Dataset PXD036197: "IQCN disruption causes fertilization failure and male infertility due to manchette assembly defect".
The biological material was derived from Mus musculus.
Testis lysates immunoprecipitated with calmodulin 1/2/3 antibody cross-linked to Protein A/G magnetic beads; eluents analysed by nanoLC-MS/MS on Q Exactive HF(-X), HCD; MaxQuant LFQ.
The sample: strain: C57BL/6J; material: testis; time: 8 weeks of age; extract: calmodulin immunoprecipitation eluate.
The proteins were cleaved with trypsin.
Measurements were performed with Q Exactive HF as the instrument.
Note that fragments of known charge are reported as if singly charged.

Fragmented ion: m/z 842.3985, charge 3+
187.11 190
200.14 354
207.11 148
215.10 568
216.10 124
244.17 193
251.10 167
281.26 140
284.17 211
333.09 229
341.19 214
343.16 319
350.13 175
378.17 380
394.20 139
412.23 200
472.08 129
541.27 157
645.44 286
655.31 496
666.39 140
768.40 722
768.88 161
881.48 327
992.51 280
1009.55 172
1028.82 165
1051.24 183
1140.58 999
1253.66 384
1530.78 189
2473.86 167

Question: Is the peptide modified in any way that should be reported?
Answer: Yes, record carbamidomethylation on C6.

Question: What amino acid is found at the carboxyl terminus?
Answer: K, lysine.

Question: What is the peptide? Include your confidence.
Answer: VDYAGC(cam)DLTNYLMQLLNEAGHK
Assignment confidence: secure, 99%

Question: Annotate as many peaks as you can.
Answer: 187.11 a2, 215.10 b2, 216.10 int(TN), 284.17 y2, 333.09 int(GC(cam)D), 341.19 y3, 378.17 b3, 412.23 y4, 541.27 y5, 655.31 y6, 768.40 y7, 881.48 y8, 992.51 y9-NH3, 1009.55 y9, 1140.58 y10, 1253.66 y11, 1530.78 y13

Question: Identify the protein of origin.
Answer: Actin-like protein 7B (Actl7b, Q9QY83), residues 225 to 246.